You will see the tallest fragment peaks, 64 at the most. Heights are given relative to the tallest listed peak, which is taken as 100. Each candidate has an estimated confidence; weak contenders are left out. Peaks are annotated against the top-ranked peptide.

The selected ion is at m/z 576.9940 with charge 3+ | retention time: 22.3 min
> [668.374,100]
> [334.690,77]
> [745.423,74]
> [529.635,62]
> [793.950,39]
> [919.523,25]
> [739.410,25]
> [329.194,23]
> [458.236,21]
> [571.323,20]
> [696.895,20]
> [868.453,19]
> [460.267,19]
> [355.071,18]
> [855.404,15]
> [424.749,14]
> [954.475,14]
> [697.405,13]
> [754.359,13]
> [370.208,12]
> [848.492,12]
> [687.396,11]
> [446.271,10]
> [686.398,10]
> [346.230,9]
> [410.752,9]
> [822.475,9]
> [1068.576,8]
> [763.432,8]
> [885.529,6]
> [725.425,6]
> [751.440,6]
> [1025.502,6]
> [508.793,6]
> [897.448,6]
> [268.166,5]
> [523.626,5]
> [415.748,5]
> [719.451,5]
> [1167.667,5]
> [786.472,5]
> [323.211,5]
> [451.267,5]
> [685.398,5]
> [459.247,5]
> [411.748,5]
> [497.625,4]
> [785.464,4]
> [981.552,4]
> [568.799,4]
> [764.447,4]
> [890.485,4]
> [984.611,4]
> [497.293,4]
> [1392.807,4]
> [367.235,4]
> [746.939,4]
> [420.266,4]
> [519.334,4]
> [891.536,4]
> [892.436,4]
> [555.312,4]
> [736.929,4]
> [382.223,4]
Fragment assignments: 329.194 y3; 334.690 y6++; 370.208 y7++; 458.236 y4; 529.635 y15+++; 571.323 y5; 668.374 y6; 696.895 y13++; 739.410 y7; 745.423 y14++; 793.950 y15++; 868.453 y8; 1068.576 y10
First choice: AAPPPKVSLEAPLEGPR - 0.99
Molecular formula: C78H129N21O23
Monoisotopic mass: 1727.9570 Da
Error: +1.8 ppm
Explained intensity: 57%
Cleavages seen: 10 of 16
Protein match: Peptidase, M16 (Pitrilysin) family (MXAN_1141, Q1DD72)
Protein positions: 739-755
Taxon: Myxococcus xanthus
Neutral mass: 1727.960 Da

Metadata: Organism(s): Myxococcus xanthus DK 1622. Sample conditions: strain: DK1622 background; material: cells. The peptides come from proteins digested with trypsin. Acquisition: HCD on Orbitrap Exploris 480.